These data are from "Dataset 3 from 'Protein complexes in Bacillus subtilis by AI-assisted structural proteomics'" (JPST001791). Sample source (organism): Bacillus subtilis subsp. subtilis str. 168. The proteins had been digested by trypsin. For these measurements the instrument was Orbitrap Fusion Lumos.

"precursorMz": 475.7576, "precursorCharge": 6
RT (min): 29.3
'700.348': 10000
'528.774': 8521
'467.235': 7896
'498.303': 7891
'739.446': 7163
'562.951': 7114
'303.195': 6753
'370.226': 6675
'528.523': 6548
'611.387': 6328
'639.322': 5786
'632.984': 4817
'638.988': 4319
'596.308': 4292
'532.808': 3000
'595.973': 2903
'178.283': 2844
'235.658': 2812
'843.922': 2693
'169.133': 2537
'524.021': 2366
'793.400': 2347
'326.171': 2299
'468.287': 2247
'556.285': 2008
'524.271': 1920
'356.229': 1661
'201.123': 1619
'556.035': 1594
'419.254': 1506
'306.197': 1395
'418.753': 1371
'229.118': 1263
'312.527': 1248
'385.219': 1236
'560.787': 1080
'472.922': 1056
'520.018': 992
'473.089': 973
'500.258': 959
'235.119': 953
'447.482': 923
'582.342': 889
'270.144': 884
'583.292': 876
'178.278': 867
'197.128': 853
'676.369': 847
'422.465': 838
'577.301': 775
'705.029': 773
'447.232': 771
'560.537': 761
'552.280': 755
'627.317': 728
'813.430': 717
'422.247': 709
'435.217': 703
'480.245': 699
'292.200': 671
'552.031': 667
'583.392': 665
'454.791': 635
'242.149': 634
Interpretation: VREIIQPVEVTSVPHSHQHVEGMIK
Reliability: firm, 99%
Formula: C125H205N37O37S; Monoisotopic mass: 2848.5018 Da; Mass error: +0.1 ppm; Intensity explained: 64%; Cleavages seen: 15 of 24; From protein: Chemotaxis protein CheV (cheV, P37599); Protein's organism: Bacillus subtilis; Order taken from the database: V1-E3, P14-H15, S16-Q18, E21-K25
Ion assignments:
'700.348': 10000 y12^2+
'528.774': 8521 unknown
'467.235': 7896 y12^3+
'498.303': 7891 b4
'739.446': 7163 b6
'562.951': 7114 y15^3+
'303.195': 6753 unknown
'370.226': 6675 b6^2+
'528.523': 6548 unknown
'611.387': 6328 b5
'639.322': 5786 y17^3+ M+1
'632.984': 4817 unknown
'638.988': 4319 y17^3+
'596.308': 4292 y16^3+ M+1
'532.808': 3000 b9^2+
'595.973': 2903 y16^3+
'178.283': 2844 unknown
'235.658': 2812 unknown
'843.922': 2693 y15^2+
'169.133': 2537 PV-CO internal
'524.021': 2366 unknown
'793.400': 2347 y14^2+
'326.171': 2299 PVE internal
'468.287': 2247 b8^2+
'556.285': 2008 unknown
'524.271': 1920 unknown
'356.229': 1661 unknown
'201.123': 1619 VT internal
'556.035': 1594 unknown
'419.254': 1506 unknown
'306.197': 1395 b5^2+
'418.753': 1371 b7^2+
'229.118': 1263 VE internal
'312.527': 1248 unknown
'385.219': 1236 b3
'560.787': 1080 unknown
'472.922': 1056 precursor-NH3^6+
'520.018': 992 unknown
'473.089': 973 precursor-NH3^6+ M+1
'500.258': 959 y13^3+
'235.119': 953 PH internal
'447.482': 923 unknown
'582.342': 889 b10^2+
'270.144': 884 unknown
'583.292': 876 y10^2+
'178.278': 867 unknown
'197.128': 853 PV internal
'676.369': 847 y6
'422.465': 838 unknown
'577.301': 775 y5
'705.029': 773 unknown
'447.232': 771 unknown
'560.537': 761 unknown
'552.280': 755 unknown
'627.317': 728 unknown
'813.430': 717 y7
'422.247': 709 unknown
'435.217': 703 unknown
'480.245': 699 unknown
'292.200': 671 unknown
'552.031': 667 unknown
'583.392': 665 a5
'454.791': 635 unknown
'242.149': 634 IQ internal